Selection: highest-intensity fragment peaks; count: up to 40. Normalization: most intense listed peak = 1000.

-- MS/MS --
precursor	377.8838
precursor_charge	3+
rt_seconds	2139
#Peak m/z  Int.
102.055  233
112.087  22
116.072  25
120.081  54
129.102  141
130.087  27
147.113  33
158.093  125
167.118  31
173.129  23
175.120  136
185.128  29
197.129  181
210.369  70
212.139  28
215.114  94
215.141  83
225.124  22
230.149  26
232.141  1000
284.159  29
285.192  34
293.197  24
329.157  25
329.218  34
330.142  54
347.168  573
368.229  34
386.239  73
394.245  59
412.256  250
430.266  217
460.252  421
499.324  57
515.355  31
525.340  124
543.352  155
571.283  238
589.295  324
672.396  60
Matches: {"KTVTIELDGR": "99%"}
Modified residues: none; Chemical formula: C48H86N14O17; From protein: Cell surface protein cwp66 (cwp66, Q183M7); Protein's organism: Clostridioides difficile; Observed mass: 1130.630 Da; Order not shown by the fragments: K1-T2
Annotation: {"y1 +R": 175.12, "y2 +G": 232.14, "y3 +D": 347.17, "y4 +L": 460.25, "y5 +E": 589.30, "b2 +KT": 230.15, "b3 +V": 329.22, "b4 +T": 430.27, "b5 +I": 543.35, "b6 +E": 672.40, "y1-NH3": 158.09, "y2-NH3": 215.11, "y3-H2O": 329.16, "y3-NH3": 330.14, "y5-H2O": 571.28, "b2-H2O": 212.14, "b4-H2O": 412.26, "b5-H2O": 525.34, "a5": 515.36, "int(TI-H2O)": 197.13, "int(TI)": 215.14, "imm E": 102.06, "imm R-NH3": 112.09}

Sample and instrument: The sample analysed here came from Clostridioides difficile 630. The enzyme used for digestion was trypsin. Fragmentation was carried out by HCD, with Q Exactive HF as the instrument.